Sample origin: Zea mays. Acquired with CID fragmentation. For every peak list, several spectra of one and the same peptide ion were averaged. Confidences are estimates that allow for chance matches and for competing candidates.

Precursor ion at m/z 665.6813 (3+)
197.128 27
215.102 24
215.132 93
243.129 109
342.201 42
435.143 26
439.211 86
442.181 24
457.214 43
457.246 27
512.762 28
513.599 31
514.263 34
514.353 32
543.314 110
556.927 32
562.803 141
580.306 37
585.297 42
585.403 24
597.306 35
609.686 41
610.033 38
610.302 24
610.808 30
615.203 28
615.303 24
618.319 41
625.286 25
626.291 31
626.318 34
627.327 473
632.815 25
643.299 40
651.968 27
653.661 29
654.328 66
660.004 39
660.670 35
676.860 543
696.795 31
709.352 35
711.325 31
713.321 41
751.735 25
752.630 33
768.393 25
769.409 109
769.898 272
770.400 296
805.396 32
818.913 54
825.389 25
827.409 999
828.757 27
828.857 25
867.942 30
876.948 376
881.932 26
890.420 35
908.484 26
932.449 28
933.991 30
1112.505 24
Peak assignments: y5 543.314, y7 769.409, y10^2 562.803, y11^2 627.327, y12^2 676.860, y13^2 769.898, y14^2 827.409, y15^2 876.948, b2 243.129, b3 342.201, b4 457.214, b5 643.299, y8-17 908.484, y11-18^2 618.319, y14-17^2 818.913, y15-18^2 867.942, b4-18 439.211, b5-18 625.286, a2 215.132, a5 615.303, p-17^3 660.004, internal VD 215.102, internal LVDW 514.263, y13^2 iso1 770.400
Putative IDs:
  ELVDWVEAQRPEPTVAR: 99%
Calculated monoisotopic mass: 1994.0221 Da
Share of listed intensity explained: 76%